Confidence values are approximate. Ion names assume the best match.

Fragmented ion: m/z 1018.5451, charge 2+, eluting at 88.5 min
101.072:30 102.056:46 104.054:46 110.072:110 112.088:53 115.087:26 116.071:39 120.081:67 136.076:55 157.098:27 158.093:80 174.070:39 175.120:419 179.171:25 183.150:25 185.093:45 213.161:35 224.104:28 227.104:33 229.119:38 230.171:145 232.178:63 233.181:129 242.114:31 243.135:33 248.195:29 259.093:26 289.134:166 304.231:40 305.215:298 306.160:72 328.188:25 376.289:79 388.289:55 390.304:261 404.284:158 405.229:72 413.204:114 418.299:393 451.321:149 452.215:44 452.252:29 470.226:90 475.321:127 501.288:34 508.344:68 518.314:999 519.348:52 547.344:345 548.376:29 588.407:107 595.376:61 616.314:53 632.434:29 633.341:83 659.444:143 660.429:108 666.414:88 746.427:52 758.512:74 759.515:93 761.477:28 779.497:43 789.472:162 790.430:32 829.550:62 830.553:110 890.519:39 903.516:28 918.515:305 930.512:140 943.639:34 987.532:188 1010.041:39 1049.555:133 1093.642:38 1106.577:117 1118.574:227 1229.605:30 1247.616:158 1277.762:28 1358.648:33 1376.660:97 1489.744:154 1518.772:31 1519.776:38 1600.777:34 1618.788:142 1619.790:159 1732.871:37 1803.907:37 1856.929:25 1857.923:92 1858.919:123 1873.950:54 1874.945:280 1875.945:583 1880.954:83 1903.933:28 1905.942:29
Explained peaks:
175.120  y1 +R
306.160  y2 +M
405.229  y3 +V
518.314  y4 +L
633.341  y5 +D
746.427  y6 +L
930.512  y8 +PS
987.532  y9 +G
1118.574  y10 +M
1247.616  y11 +E
1376.660  y12 +E
1489.744  y13 +L
1618.788  y14 +E
418.299  b1 +(tmtpro)-I
547.344  b2 +E
660.429  b3 +L
789.472  b4 +E
918.515  b5 +E
1049.555  b6 +M
1106.577  b7 +G
1518.772  b11
158.093  y1-NH3
289.134  y2-NH3
501.288  y4-NH3
616.314  y5-NH3
1229.605  y11-H2O
1358.648  y12-H2O
1600.777  y14-H2O
390.304  a1
519.348  a2
632.434  a3
761.477  a4
890.519  a5
157.098  internal PS-CO
185.093  internal PS
213.161  internal LV
224.104  internal GPS-H2O
229.119  internal LD
242.114  internal GPS
243.135  internal EL
259.093  internal EE
328.188  internal DLV
413.204  internal PSLD
102.056  E immonium
104.054  M immonium
112.088  R-NH3 immonium
305.215  cleaved tag
1519.776  b11 isotope
1619.790  y14 isotope
Proposed peptide: (tmtpro)-IELEEMGPSLDLVMR
Confidence: near certain, 99%
Chemical formula: C82[13C]7H151N19[15N]2O28S2 | Theoretical neutral mass: 2035.0654 Da | Precursor error: +5.0 ppm | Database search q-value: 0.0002 | Taxon: Mus musculus | Observed mass: 2035.076 Da | Order not fixed by the main ion series: P8-S9
Probable co-eluting peptide: (tmtpro)-VAIAVAINQAIASGK(tmtpro) [z=2] - y1 451.321, b2 475.321, y2 508.344, b3 588.407, y3 595.376, b4 659.444, y4 666.414, b5 758.512, y5 779.497, b6 829.550

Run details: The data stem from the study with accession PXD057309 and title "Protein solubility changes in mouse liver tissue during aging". Source organism: Mus musculus. Recorded for this sample: run type: fraction series; material: liver; fraction: 40. For digestion, trypsin was used. Fragmentation: HCD; instrument: Orbitrap Exploris 480.